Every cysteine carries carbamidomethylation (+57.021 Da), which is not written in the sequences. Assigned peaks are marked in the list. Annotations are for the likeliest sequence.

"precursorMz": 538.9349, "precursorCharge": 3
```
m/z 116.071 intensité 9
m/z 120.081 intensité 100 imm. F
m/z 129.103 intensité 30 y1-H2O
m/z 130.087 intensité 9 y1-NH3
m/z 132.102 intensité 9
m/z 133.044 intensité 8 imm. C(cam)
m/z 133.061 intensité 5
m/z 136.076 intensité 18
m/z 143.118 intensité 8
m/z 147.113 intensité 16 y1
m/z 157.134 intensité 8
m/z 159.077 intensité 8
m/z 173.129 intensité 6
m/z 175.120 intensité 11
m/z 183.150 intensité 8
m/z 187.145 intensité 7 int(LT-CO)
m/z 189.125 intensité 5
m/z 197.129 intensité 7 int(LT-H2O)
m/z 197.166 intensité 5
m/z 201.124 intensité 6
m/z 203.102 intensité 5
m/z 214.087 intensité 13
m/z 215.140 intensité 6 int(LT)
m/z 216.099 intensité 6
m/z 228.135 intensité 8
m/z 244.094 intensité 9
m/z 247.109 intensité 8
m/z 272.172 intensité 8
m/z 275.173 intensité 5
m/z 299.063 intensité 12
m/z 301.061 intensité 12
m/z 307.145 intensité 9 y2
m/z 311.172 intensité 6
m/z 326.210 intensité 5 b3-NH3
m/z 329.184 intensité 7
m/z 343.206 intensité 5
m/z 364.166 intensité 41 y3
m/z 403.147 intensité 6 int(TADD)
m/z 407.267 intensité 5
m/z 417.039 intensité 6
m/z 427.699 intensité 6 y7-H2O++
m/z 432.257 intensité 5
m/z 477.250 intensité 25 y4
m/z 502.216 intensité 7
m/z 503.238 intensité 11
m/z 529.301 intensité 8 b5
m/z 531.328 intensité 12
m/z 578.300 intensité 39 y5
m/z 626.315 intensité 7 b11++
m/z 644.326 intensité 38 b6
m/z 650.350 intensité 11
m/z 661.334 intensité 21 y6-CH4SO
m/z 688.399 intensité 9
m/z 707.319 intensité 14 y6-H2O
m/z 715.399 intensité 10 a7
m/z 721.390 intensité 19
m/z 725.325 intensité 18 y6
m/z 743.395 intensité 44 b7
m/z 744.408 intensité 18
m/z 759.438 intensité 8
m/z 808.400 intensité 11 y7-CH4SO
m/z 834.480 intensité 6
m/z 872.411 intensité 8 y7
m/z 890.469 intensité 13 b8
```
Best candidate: KLTADDVFM(ox)TLGCK (confidence 0.99)
PTMs: oxidation on M9
Elemental formula: C69H115N17O23S2
Explained intensity: 61%
Bond coverage: 9 of 13
Measured neutral mass: 1613.783 Da
Order not fixed by the main ion series: K1-D5

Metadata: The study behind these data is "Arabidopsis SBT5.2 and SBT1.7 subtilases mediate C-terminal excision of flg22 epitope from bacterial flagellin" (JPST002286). Sample details: organism: Arabidopsis thaliana; strain: Columbia; material: submerged culture medium; genotype: wild type; medium: B5 liquid medium with 1% sucrose; extract: Lys-C/trypsin digest. Proteolysis was carried out with trypsin. MS instrument: Q Exactive | fragmentation: HCD.